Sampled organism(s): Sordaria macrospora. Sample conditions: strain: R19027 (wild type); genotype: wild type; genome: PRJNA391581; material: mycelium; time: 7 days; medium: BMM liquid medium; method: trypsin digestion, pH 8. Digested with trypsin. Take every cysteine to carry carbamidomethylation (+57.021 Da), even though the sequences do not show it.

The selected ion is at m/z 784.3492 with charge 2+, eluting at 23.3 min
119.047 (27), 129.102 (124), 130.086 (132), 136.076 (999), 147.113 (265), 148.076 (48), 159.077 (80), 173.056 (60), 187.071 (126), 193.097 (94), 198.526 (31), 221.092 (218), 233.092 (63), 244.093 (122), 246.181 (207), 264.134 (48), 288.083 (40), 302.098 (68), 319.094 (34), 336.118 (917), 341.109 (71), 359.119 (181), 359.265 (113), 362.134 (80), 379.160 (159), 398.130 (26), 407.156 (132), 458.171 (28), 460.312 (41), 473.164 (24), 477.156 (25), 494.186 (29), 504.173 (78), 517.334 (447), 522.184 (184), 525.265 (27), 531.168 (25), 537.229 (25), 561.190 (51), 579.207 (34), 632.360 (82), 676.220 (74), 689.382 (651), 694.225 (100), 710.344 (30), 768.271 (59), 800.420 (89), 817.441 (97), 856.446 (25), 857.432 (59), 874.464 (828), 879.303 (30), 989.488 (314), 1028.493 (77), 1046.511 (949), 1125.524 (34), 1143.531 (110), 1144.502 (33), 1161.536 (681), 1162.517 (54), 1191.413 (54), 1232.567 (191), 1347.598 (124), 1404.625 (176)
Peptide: YGDADGDGQGDGTLVK
Confidence: 0.99
Mods: none; Protein: Peroxisomal ATPase PEX1 (SMACR_08047, A0A8S8ZSN9); Protein's organism: Sordaria macrospora; Neutral mass: 1566.684 Da; Order taken from the database: none
Assignments:
119.047 27 unassigned
129.102 124 y1-H2O
130.086 132 y1-NH3
136.076 999 immonium Y
147.113 265 y1
148.076 48 unassigned
159.077 80 int(GT)
173.056 60 int(GD)
187.071 126 int(DA)
193.097 94 a2
198.526 31 unassigned
221.092 218 b2
233.092 63 unassigned
244.093 122 int(GDA)
246.181 207 y2
264.134 48 unassigned
288.083 40 int(DGD)
302.098 68 int(DAD)
319.094 34 unassigned
336.118 917 b3
341.109 71 unassigned
359.119 181 int(GDAD)
359.265 113 y3
362.134 80 unassigned
379.160 159 a4
398.130 26 unassigned
407.156 132 b4
458.171 28 unassigned
460.312 41 y4
473.164 24 unassigned
477.156 25 unassigned
494.186 29 a5
504.173 78 b5-H2O
517.334 447 y5
522.184 184 b5
525.265 27 unassigned
531.168 25 unassigned
537.229 25 unassigned
561.190 51 b6-H2O
579.207 34 b6
632.360 82 y6
676.220 74 b7-H2O
689.382 651 y7
694.225 100 b7
710.344 30 unassigned
768.271 59 unassigned
800.420 89 y8-NH3
817.441 97 y8
856.446 25 y9-H2O
857.432 59 y9-NH3
874.464 828 y9
879.303 30 b9
989.488 314 y10
1028.493 77 y11-H2O
1046.511 949 y11
1125.524 34 unassigned
1143.531 110 y12-H2O
1144.502 33 y12-NH3
1161.536 681 y12
1162.517 54 unassigned
1191.413 54 b13-H2O
1232.567 191 y13
1347.598 124 y14
1404.625 176 y15